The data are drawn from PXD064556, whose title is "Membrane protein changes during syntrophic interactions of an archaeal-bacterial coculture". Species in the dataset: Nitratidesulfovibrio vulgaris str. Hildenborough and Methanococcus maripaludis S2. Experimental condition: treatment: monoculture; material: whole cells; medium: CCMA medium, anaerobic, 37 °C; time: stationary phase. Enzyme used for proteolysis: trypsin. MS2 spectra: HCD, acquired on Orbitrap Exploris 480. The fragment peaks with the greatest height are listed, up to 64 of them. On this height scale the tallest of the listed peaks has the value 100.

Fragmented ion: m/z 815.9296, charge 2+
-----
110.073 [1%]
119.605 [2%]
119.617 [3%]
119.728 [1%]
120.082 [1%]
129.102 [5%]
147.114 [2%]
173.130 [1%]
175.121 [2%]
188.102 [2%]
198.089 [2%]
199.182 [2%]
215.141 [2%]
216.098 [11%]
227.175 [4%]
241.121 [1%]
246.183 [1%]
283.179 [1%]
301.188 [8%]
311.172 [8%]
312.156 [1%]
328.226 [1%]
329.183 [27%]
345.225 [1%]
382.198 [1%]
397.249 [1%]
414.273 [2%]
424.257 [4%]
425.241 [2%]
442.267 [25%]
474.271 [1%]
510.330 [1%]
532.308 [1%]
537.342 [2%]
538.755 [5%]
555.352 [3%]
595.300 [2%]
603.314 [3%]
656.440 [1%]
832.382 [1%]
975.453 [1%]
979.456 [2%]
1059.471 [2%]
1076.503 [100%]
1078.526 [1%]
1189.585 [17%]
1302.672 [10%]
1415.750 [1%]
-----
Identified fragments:
175.12,y1 +R
345.23,y3 +AV
474.27,y4 +E
603.31,y5 +E
832.38,y7 +ND
979.46,y8 +F
1076.50,y9 +P
538.76,y9++
1189.59,y10 +I
595.30,y10++
1302.67,y11 +L
1415.75,y12 +L
216.10,b2 +NT
329.18,b3 +L
442.27,b4 +L
555.35,b5 +I
1059.47,y9-NH3
198.09,b2-H2O
311.17,b3-H2O
312.16,b3-NH3
424.26,b4-H2O
425.24,b4-NH3
537.34,b5-H2O
188.10,a2
301.19,a3
414.27,a4
199.18,LL-CO internal
215.14,TL internal
227.18,LL internal
328.23,TLL internal
120.08,immonium F
Plausible peptides:
- NTLLIPFNDEEAVR, 0.99
Calculated monoisotopic mass: 1629.8362 Da
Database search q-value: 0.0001